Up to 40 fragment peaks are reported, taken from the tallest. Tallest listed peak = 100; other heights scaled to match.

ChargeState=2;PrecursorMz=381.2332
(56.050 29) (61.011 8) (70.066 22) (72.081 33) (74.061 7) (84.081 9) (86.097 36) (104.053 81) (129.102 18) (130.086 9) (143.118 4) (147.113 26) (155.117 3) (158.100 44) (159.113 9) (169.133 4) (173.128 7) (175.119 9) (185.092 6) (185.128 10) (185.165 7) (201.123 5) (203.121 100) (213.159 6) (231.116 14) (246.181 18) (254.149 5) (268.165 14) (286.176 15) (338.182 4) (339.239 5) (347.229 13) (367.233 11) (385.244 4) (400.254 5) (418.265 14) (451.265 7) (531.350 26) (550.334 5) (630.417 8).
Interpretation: MVIATVK 99%
Modifications: none; Elemental formula: C34H64N8O9S; Intensity explained: 72%; Bond coverage: 6 of 6; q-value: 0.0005; Residues the ladder does not order: none
Peaks accounted for: a(2) (203.121), M immonium (104.053), L/I immonium (86.097), V immonium (72.081), y(5) (531.350), y(1) (147.113), y(1)-H2O (129.102), y(2) (246.181), internal IAT (286.176), y(4) (418.265), b(2) (231.116), internal IAT-H2O (268.165), y(3) (347.229), internal IA (185.128), y(1)-NH3 (130.086), K-NH3 immonium (84.081), y(6) (630.417), T immonium (74.061), internal VI-CO (185.165), internal VI (213.159), y(4)-H2O (400.254), y(4)-NH3++ (201.123), internal VIAT (385.244)

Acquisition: Digestion was done with trypsin. Method used for fragmentation: HCD.